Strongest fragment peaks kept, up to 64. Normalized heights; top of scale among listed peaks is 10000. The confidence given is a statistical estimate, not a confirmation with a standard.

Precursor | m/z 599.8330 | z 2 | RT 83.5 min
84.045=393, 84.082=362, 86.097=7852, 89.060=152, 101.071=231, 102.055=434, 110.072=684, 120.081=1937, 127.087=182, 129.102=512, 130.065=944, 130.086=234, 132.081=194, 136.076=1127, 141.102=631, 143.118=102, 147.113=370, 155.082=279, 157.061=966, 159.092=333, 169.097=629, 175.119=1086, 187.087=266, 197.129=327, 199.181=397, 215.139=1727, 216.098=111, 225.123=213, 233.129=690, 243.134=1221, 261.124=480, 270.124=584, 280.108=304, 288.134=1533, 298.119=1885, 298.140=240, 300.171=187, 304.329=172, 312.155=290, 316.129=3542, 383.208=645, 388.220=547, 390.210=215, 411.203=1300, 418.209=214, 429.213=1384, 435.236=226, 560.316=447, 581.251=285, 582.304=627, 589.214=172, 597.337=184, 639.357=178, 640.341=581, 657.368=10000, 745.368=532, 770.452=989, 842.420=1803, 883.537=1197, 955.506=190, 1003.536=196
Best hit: EWLIPGLSQR, secure, 99%
PTMs: none | Monoisotopic mass: 1197.6506 Da | Share of listed intensity explained: 62% | Cleavages seen: 6 of 9 | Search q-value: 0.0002 | Observed mass: 1197.651 Da
Peak labels:
84.045,immonium E-H2O
86.097,immonium L/I
101.071,immonium Q
102.055,a1
127.087,PG-CO internal
155.082,PG internal
159.092,immonium W
175.119,y1
216.098,SQ internal
288.134,a2
298.119,b2-H2O
300.171,WL internal
316.129,b2
390.210,y3
411.203,b3-H2O
429.213,b3
560.316,y5
639.357,b5
640.341,y6-NH3
657.368,y6
770.452,y7
883.537,y8

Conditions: Proteolysis: trypsin. Source instrument: Q Exactive.